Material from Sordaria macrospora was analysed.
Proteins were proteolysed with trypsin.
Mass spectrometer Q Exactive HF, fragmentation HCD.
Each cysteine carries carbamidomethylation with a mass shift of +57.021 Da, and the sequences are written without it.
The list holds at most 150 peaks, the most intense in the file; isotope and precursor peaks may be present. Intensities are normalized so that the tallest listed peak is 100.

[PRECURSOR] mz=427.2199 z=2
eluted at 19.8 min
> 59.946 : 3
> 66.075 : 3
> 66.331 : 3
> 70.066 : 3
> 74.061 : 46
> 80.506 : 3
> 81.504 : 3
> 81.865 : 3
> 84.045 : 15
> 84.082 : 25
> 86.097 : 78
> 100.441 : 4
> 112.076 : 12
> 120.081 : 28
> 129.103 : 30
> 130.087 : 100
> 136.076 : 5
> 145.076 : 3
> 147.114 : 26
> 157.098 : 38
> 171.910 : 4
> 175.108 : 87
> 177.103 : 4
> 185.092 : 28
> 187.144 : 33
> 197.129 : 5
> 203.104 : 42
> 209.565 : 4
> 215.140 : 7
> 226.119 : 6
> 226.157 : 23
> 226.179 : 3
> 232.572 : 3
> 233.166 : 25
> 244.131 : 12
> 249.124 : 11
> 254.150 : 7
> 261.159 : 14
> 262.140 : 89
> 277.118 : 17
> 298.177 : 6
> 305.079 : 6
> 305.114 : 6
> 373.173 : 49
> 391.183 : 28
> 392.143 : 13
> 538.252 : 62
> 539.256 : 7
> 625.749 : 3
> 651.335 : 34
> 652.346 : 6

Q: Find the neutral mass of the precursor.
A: Take the m/z, subtract 1.00728, multiply what remains by 2, and you get 852.425 Da.

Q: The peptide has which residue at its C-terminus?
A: Lysine, K.

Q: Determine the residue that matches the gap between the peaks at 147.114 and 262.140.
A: The interval measures 115.026 and matches aspartate (D), residue mass 115.027.

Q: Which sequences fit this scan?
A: TTIFEDK
Match confidence: 0.99
Not ruled out: none in contention

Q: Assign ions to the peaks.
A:
74.061 a(1)
84.045 imm(E-H2O)
84.082 imm(K-NH3)
86.097 imm(L/I)
120.081 imm(F)
129.103 y(1)-H2O
130.087 y(1)-NH3
147.114 y(1)
175.108 a(2)
185.092 b(2)-H2O
187.144 internal TI-CO
197.129 internal TI-H2O
203.104 b(2)
215.140 internal TI
233.166 internal IF-CO
244.131 y(2)-H2O
249.124 internal FE-CO
261.159 internal IF
262.140 y(2)
277.118 internal FE
298.177 b(3)-H2O
373.173 y(3)-H2O
391.183 y(3)
392.143 internal FED
538.252 y(4)
539.256 y(4) iso1
651.335 y(5)

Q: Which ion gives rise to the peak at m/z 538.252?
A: The signal at m/z 538.252 corresponds to y(4), namely the last 4 residues (FEDK), charge 1+.

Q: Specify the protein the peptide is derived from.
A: Peptidase M20 dimerisation domain-containing protein (SMACR_06937, A0A8S8ZS56), residues 351 to 357.

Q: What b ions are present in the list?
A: b2.

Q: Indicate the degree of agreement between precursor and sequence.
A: The error is +2.7 ppm, given a calculated m/z of 427.2187.